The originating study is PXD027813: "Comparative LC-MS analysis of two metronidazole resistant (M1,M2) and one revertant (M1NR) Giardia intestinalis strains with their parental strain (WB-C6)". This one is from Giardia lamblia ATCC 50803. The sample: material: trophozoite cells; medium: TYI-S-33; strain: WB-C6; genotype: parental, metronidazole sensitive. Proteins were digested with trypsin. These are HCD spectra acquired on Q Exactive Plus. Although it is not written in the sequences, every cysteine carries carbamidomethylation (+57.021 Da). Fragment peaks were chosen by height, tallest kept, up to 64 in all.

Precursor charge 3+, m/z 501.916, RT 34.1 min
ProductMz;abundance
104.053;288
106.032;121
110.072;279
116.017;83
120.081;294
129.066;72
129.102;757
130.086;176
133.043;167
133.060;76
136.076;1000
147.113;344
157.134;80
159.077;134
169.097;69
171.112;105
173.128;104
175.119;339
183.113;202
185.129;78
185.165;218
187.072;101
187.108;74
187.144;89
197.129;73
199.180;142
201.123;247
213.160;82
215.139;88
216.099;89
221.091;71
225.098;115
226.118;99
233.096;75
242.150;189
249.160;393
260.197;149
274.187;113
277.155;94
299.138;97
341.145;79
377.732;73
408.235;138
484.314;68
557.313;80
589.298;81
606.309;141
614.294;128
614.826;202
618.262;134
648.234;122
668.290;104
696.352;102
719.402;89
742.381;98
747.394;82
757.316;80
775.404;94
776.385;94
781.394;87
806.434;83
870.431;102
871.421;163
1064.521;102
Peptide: LYYGSNSIDESKK
ID confidence: 99%
Close rivals: -
Monoisotopic mass: 1502.7253 Da | Matched intensity: 32% | Backbone bonds with an ion: 4 of 12 | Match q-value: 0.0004 | Precursor neutral mass: 1502.726 Da
Peak assignments:
129.102 → y1-H2O
130.086 → y1-NH3
136.076 → immonium Y
147.113 → y1
249.160 → a2
277.155 → b2
606.309 → y5
614.294 → y11(2+)
1064.521 → y10